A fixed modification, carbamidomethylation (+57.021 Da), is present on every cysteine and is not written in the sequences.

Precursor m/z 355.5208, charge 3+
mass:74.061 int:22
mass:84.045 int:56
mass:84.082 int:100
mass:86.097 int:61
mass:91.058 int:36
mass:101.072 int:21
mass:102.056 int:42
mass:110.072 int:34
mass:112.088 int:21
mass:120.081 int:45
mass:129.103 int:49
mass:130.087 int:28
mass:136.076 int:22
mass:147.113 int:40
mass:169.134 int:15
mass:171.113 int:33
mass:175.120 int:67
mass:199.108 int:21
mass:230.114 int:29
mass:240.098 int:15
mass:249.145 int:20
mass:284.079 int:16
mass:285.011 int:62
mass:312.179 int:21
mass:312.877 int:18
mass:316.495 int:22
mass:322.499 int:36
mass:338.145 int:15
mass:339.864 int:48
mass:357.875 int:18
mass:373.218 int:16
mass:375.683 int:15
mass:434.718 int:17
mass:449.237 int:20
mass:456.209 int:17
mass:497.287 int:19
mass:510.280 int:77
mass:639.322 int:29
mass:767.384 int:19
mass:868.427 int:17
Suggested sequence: VPTQEPTHR
Confidence: firm, 99%
PTMs: none | Elemental formula: C45H73N15O15 | Theoretical neutral mass: 1063.5411 Da | Error: -0.5 ppm | Explained intensity: 41% | Bond coverage: 7 of 8 | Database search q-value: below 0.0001 | Protein match: KN motif and ankyrin repeat domain-containing protein 2 (KANK2, Q63ZY3) | Position in protein: 447-455 | Taxon: Homo sapiens | Precursor neutral mass: 1063.541 Da
Peak labels:
* 74.061 = imm(T)
* 84.045 = imm(E-H2O)
* 101.072 = imm(Q)
* 102.056 = imm(E)
* 110.072 = imm(H)
* 112.088 = imm(R-NH3)
* 169.134 = a2
* 175.120 = y1
* 312.179 = y2
* 322.499 = y8 3+
* 375.683 = y6-NH3 2+
* 434.718 = y7 2+
* 456.209 = internal PTQE
* 510.280 = y4
* 639.322 = y5
* 767.384 = y6
* 868.427 = y7

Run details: Source organism: Homo sapiens. The study maps proteins released by human myeloid cells undergoing TNF-induced apoptosis or necroptosis using label-free proteomics in time-course experiments. These runs are total proteomes of cells treated with vehicle, a caspase inhibitor, or TNF plus a SMAC mimetic for 1 to 7 hours. Digestion of the proteins employed trypsin. Fragmentation used: HCD.